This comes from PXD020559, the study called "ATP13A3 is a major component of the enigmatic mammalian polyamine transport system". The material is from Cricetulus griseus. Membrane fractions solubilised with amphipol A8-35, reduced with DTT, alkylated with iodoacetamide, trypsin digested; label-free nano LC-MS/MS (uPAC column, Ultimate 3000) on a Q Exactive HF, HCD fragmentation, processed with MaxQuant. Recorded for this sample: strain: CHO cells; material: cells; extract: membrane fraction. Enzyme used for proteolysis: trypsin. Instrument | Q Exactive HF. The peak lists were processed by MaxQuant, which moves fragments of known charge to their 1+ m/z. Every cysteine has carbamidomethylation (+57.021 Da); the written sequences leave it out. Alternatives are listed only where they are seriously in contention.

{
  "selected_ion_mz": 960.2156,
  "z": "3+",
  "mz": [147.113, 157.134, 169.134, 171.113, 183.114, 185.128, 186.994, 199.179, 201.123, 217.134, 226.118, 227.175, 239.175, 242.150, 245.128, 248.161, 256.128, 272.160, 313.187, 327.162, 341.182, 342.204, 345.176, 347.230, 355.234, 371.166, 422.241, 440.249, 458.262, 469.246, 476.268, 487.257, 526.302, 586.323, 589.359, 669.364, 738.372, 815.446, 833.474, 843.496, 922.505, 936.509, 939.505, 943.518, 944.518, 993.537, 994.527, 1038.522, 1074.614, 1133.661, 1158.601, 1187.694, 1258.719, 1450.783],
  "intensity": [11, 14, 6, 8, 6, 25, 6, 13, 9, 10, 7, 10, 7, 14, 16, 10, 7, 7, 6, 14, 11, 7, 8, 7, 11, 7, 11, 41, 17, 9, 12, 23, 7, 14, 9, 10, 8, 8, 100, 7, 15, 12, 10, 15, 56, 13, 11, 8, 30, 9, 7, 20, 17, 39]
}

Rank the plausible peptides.
ALSSVGPVDLLVNNAAVALLQPFLEVTK (0.99)

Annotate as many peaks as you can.
147.113: y1
248.161: y2
347.230: y3
476.268: y4
589.359: y5
833.474: y7
1074.614: y9
1187.694: y10
1258.719: y11
185.128: b2
272.160: b3
458.262: b5
939.505: b10
1450.783: b15
943.518: y8-H2O
944.518: y8-NH3
341.182: b4-H2O
440.249: b5-H2O
1133.661: b12-H2O
157.134: a2
171.113: int AV
183.114: int LS-H2O
199.179: int LL-CO
201.123: int LS
217.134: int PF-CO
226.118: int QP
227.175: int LL
242.150: int LQ
245.128: int PF
313.187: int AAVA
342.204: int DLL
355.234: int LLQ
371.166: int NNAA
487.257: int PFLE
586.323: int PFLEV

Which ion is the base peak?
m/z 833.474 is identified as y7, representing the last 7 residues (PFLEVTK), charge 1+.